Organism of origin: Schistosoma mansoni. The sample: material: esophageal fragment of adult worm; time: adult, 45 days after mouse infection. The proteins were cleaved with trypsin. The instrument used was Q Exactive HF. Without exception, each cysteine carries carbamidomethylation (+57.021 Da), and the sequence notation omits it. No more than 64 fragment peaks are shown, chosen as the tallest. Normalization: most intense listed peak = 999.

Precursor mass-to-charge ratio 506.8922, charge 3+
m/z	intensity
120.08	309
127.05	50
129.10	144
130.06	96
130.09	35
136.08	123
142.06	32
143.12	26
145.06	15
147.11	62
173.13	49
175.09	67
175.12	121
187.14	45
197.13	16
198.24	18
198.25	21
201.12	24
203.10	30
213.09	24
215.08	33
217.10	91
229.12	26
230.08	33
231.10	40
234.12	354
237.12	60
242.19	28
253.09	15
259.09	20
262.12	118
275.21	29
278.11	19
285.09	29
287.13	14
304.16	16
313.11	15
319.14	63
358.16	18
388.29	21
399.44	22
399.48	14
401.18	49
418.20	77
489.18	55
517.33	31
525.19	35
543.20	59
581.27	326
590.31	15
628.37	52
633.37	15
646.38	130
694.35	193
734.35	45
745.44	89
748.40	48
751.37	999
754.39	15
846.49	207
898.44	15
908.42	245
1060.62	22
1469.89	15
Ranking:
1) DHNDQLDMQQFK: possible
Observed mass: 1517.655 Da
Fragment matches:
120.08,imm(F)
129.10,y1-H2O
147.11,y1
127.05,b2++
130.09,y1-NH3
253.09,b2
Probable second peptide in the scan: NFGLYNER, charge 2, m/z 506.75; its peaks: y1 175.12, b2 262.12, y2 304.16, b3 319.14, y3 418.20, y4 581.27, y5 694.35, y6 751.37, y7 898.44